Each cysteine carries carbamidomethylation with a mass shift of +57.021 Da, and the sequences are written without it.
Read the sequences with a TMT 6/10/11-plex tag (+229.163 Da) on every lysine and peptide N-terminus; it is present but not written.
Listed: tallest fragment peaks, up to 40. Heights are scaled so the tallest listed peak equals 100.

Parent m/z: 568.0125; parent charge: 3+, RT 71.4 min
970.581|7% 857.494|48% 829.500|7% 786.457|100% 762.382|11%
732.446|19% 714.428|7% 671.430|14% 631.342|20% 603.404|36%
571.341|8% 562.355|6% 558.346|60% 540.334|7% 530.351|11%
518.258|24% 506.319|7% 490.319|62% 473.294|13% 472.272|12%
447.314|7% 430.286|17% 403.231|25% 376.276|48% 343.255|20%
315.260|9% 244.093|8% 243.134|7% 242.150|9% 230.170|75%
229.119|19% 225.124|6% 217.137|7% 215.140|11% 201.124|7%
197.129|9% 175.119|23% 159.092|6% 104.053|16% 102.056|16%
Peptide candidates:
#1 ISQLDALELNK (confident, 99%)
Modified residues: only the fixed ones; Formula: C70[13C]8H134N16[15N]2O23; Calculated mass: 1701.0078 Da; Source protein: Peroxisome biogenesis factor 2 (Pex2, P55098); Position in protein: 17-27; Stretches of unproven order: none
Ions assigned:
970.581|7% [b7] 857.494|48% [b6] 829.500|7% [a6] 786.457|100% [b5] 762.382|11% [unknown]
732.446|19% [y4] 714.428|7% [unknown] 671.430|14% [b4] 631.342|20% [unknown] 603.404|36% [y3]
571.341|8% [unknown] 562.355|6% [unknown] 558.346|60% [b3] 540.334|7% [b3-H2O] 530.351|11% [a3]
518.258|24% [unknown] 506.319|7% [unknown] 490.319|62% [y2] 473.294|13% [y2-NH3] 472.272|12% [unknown]
447.314|7% [unknown] 430.286|17% [b2] 403.231|25% [unknown] 376.276|48% [y1] 343.255|20% [b1]
315.260|9% [a1] 244.093|8% [unknown] 243.134|7% [internal LE] 242.150|9% [internal QL] 230.170|75% [whole tag]
229.119|19% [internal LD] 225.124|6% [internal LE-H2O] 217.137|7% [unknown] 215.140|11% [internal LE-CO] 201.124|7% [internal LD-CO]
197.129|9% [unknown] 175.119|23% [unknown] 159.092|6% [unknown] 104.053|16% [unknown] 102.056|16% [imm(E)]

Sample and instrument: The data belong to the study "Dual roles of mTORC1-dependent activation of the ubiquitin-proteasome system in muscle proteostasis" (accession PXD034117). Sample species: Mus musculus. Conditions of this sample: material: skeletal muscle. Protein digestion was performed with trypsin. The instrument was Q Exactive HF.